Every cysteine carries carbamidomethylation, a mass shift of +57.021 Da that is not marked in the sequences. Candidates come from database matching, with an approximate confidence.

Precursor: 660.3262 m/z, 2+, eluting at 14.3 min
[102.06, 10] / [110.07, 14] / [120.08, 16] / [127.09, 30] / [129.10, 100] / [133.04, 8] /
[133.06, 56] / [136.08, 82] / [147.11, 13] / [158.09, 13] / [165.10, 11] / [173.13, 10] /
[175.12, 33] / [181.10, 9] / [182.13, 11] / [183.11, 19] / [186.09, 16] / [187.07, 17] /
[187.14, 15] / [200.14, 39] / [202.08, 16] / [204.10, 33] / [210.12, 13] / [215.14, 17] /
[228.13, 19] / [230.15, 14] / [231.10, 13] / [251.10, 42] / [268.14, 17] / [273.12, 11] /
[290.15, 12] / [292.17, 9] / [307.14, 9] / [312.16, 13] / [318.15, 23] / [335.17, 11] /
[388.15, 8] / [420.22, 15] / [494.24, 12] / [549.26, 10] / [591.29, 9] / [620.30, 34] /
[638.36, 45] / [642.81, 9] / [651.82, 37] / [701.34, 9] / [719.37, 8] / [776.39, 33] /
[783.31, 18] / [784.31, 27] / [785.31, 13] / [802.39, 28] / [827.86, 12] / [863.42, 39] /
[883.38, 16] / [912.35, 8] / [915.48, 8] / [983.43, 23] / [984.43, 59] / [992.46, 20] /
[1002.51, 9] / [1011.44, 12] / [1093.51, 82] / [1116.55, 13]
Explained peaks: 133.06 is y1 +N, 204.10 is y2 +A, 318.15 is y3 +N, 215.14 is b2 +LT, 802.39 is b7, 915.48 is b8 +L, 1002.51 is b9 +S, 1116.55 is b10 +N, 186.09 is y2-18, 187.07 is y2-17, 388.15 is y4-17, 187.14 is a2, 651.82 is prec-17(2+), 102.06 is E immonium
Interpretation: LTKTENDLSNAN (99%)
PTMs: none | Formula: C53H90N16O23 | Share of listed intensity explained: 20% | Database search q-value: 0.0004 | Source protein: Major antigen-like (LOC116302485, A0A6P8ILG1) | Position in protein: 2080-2091 | Measured neutral mass: 1318.638 Da

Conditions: In terms of species, the sample is from Actinia fragacea. Sample conditions: extract: SDT buffer protein extract, trypsin digest. Digest: trypsin. Run on Q Exactive HF, fragmented with HCD.